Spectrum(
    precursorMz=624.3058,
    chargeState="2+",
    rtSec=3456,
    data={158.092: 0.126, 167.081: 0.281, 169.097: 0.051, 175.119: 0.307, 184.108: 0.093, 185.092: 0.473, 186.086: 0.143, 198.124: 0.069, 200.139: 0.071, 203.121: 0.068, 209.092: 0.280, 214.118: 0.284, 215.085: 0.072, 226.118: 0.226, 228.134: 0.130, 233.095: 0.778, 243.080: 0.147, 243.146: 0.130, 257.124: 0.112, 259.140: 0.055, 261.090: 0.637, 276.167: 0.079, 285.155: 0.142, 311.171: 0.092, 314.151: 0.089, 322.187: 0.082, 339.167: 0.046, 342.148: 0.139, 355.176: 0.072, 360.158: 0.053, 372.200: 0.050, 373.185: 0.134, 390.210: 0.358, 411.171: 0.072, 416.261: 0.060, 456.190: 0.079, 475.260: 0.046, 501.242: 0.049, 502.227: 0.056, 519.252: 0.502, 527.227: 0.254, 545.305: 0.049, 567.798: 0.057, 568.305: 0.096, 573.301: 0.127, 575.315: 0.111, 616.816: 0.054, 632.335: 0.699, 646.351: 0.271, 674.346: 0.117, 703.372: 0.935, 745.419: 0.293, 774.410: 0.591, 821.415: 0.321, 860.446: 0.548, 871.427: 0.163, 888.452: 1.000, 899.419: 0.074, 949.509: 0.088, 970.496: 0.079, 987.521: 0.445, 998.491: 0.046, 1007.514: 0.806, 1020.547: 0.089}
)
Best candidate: EMVNAAIENTR - very strong, 99%
Molecular formula: C50H86N16O19S
Mass error: -0.4 ppm
Intensity explained: 60%
Backbone bonds with an ion: 9 of 10
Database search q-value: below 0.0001
From protein: Metallo-beta-lactamase family protein (SPO0683, Q5LVL7)
Protein positions: 227-237
Taxon: Ruegeria pomeroyi
Fragment assignments:
175.12: y1 +R
276.17: y2 +T
390.21: y3 +N
519.25: y4 +E
632.34: y5 +I
703.37: y6 +A
774.41: y7 +A
888.45: y8 +N
987.52: y9 +V
261.09: b2 +EM
360.16: b3 +V
158.09: y1-NH3
259.14: y2-NH3
372.20: y3-H2O
373.19: y3-NH3
501.24: y4-H2O
502.23: y4-NH3
871.43: y8-NH3
970.50: y9-NH3
243.08: b2-H2O
342.15: b3-H2O
456.19: b4-H2O
527.23: b5-H2O
233.10: a2
186.09: internal NA
214.12: internal VN
257.12: internal NAA
285.16: internal VNA

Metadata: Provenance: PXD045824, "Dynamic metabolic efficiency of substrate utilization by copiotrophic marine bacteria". Organisms in this study: Alteromonas macleodii and Ruegeria pomeroyi DSS-3. Recorded for this sample: strain: DSS-3; material: cells; medium: glucose + acetate. Protease used: trypsin. The mass spectrometer was Orbitrap Fusion.